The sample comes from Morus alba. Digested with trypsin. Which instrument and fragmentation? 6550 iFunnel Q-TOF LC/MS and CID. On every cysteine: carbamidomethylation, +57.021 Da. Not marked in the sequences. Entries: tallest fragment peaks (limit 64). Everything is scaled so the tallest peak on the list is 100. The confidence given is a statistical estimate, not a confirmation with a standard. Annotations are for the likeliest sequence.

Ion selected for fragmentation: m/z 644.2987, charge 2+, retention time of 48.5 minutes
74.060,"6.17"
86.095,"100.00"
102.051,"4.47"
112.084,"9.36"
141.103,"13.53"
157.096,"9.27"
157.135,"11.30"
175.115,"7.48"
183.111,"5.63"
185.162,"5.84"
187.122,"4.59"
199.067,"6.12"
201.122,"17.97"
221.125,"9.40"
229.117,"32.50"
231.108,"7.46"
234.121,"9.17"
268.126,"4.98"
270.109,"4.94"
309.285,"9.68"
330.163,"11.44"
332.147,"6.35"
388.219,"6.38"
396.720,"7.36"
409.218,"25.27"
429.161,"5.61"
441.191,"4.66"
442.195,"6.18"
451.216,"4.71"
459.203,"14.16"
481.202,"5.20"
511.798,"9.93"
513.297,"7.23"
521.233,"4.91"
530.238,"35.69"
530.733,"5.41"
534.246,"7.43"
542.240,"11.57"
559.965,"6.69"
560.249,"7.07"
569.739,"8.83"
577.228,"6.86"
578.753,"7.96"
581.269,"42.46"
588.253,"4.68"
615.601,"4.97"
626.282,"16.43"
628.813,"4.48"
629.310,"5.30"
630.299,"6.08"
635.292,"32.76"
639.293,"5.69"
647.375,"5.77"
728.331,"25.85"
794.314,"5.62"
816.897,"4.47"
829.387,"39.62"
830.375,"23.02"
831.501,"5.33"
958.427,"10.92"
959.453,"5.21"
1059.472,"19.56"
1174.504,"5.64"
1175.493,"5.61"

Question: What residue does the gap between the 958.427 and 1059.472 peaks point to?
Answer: They sit 101.045 apart, and that matches threonine (T) (residue mass 101.048).

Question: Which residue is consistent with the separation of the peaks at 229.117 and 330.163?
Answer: It works out to 101.046, which fits threonine (T) (residue mass 101.048).

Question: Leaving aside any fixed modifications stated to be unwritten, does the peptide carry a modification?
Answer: Nope.

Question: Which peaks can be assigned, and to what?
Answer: 409.22 y3 | 581.27 y5 | 728.33 y6 | 829.39 y7 | 958.43 y8 | 1059.47 y9 | 530.24 y9^2+ | 1174.50 y10 | 229.12 b2 | 330.16 b3 | 459.20 b4 | 560.25 b5 | 521.23 y9-H2O^2+ | 578.75 y10-H2O^2+ | 441.19 b4-H2O | 542.24 b5-H2O | 201.12 a2 | 635.29 p-H2O^2+ | 332.15 TET internal | 74.06 imm T | 86.10 imm L/I

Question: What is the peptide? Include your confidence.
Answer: IDTETFGDFSR, 99%

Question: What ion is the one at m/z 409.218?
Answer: That's y3 at m/z 409.218, in other words the last 3 residues (FSR), charge 1+.

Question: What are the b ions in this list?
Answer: b2, b3, b4 and b5.

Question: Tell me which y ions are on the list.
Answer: y3, y5, y6, y7, y8, y9 and y10.

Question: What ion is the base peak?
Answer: The ion imm L/I gives the peak at m/z 86.095; it corresponds to the immonium ion of leucine or isoleucine.